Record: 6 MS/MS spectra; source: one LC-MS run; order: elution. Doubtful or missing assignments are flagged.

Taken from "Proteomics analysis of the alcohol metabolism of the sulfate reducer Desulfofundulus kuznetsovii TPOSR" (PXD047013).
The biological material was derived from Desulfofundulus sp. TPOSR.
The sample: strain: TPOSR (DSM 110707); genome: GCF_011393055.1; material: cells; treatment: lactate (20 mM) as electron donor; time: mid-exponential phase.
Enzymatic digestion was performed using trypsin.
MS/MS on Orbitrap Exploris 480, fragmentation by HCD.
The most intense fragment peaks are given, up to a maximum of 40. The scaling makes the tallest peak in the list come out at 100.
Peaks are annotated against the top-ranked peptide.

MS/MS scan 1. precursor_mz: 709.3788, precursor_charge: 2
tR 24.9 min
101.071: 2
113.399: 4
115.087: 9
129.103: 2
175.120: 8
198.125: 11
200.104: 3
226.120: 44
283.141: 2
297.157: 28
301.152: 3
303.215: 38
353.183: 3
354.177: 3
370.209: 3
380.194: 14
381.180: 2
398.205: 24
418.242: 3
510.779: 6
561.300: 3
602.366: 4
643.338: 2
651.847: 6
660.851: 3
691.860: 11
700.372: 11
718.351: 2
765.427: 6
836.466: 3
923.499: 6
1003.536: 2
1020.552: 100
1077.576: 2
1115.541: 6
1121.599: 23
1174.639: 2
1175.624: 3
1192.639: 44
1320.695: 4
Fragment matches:
* 175.12 = y1
* 303.22 = y2
* 418.24 = y3
* 602.37 = y5
* 765.43 = y6
* 836.47 = y7
* 923.50 = y8
* 1020.55 = y9
* 510.78 = y9++
* 1121.60 = y10
* 561.30 = y10++
* 1192.64 = y11
* 1320.70 = y12
* 660.85 = y12++
* 226.12 = b2
* 297.16 = b3
* 398.21 = b4
* 1115.54 = b11
* 651.85 = y12-H2O++
* 380.19 = b4-H2O
* 381.18 = b4-NH3
* 198.13 = a2
* 370.21 = a4
* 700.37 = p-H2O++
* 200.10 = QA internal
* 283.14 = QAT-H2O internal
* 301.15 = QAT internal
* 101.07 = imm Q
Candidate: PQATPSAYAIDKR, probability 99%

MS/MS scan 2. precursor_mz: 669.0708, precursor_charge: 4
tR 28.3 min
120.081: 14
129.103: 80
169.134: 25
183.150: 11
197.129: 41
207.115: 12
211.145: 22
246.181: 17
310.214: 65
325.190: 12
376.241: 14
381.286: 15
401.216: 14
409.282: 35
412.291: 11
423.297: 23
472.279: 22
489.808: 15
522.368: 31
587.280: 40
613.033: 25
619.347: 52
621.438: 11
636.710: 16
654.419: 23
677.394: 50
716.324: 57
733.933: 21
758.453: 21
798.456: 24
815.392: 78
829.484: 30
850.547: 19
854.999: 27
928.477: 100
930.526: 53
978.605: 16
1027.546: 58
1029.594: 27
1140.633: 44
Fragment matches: no assignments
Candidate: unidentified

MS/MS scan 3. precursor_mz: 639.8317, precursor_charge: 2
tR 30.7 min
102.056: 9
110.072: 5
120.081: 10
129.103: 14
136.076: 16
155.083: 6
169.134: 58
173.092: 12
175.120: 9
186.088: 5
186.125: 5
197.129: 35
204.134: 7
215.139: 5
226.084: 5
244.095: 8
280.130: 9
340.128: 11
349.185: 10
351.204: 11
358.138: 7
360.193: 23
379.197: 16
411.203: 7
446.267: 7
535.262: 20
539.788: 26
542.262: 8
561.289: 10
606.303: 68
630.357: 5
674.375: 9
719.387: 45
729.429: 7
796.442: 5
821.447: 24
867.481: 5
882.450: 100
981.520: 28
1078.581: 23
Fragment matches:
* 175.12 = y1
* 349.19 = y3
* 535.26 = y4
* 606.30 = y5
* 719.39 = y6
* 360.19 = y6++
* 882.45 = y7
* 981.52 = y8
* 1078.58 = y9
* 539.79 = y9++
* 280.13 = b3-H2O
* 379.20 = b4-H2O
* 542.26 = b5-H2O
* 102.06 = a1
* 173.09 = a2
* 169.13 = PV-CO internal
* 197.13 = PV internal
* 136.08 = imm Y
Candidate: EAPVYIAWSSR, probability 99%

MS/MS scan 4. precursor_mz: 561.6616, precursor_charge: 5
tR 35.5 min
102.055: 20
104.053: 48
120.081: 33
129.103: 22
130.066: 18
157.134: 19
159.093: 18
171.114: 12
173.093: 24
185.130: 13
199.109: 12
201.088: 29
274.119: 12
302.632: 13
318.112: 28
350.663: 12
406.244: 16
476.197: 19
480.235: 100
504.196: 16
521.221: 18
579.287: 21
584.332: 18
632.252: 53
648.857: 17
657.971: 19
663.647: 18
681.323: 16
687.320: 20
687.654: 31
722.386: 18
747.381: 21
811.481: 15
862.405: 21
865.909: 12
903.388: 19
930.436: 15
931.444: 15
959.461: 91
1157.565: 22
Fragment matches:
* 959.46 = y7
* 480.24 = y7++
* 1157.57 = y9
* 579.29 = y9++
* 865.91 = y14++
* 930.44 = y15++
* 663.65 = y16+++
* 687.32 = y17+++
* 318.11 = b3
* 504.20 = b4
* 632.25 = b5
* 476.20 = a4
* 157.13 = IA-CO internal
* 173.09 = AE-CO internal
* 185.13 = IA internal
* 199.11 = PT internal
* 201.09 = AE internal
* 102.06 = imm E
* 104.05 = imm M
* 159.09 = imm W
* 687.65 = y17+++ isotope
Candidate: MADWQIAEEAEKNMPTP[Oxidation]GE[Methyl]WRER, probability 25% / MADWQIAEEAEKNMPTPGE[Methyl]W[Oxidation]RER, probability 15%
The peaks do not settle the modification site.

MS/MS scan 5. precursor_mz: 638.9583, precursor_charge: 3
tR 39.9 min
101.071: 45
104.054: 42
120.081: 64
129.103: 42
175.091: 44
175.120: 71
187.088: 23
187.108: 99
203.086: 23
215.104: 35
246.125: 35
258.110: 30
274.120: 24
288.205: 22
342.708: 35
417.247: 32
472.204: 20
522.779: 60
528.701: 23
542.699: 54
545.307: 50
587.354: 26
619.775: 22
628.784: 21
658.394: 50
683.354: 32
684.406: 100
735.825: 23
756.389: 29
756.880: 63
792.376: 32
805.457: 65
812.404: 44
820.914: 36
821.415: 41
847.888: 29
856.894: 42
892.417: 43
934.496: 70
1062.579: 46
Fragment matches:
* 175.12 = y1
* 417.25 = y3
* 587.35 = y5
* 684.41 = y6
* 342.71 = y6++
* 628.78 = y10++
* 735.83 = y12++
* 792.38 = y13++
* 856.89 = y14++
* 892.42 = y15++
* 203.09 = b2
* 619.78 = y10-H2O++
* 847.89 = y14-H2O++
* 175.09 = a2
* 104.05 = imm M
* 120.08 = imm F
Candidate: MAELVDEEEFPGLLER, carrying a calcium ion in place of two protons (+37.947 Da) at an undetermined site, probability 90%

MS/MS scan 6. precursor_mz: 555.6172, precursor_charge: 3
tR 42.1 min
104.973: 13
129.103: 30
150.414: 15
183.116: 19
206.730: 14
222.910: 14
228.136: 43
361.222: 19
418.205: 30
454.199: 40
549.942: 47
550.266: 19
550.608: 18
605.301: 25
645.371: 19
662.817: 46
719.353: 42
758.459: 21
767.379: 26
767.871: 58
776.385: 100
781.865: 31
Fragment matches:
* 361.22 = y3
* 645.37 = y6
* 758.46 = y7
* 605.30 = y11++
* 662.82 = y12++
* 719.35 = y13++
* 776.39 = y14++
* 228.14 = b2
* 767.38 = y14-H2O++
* 767.87 = y14-NH3++
* 549.94 = p-NH3+++
Candidate: INIDLANDLGNLVSR plus a calcium ion in place of two protons (+37.947 Da), site not determined, probability 90%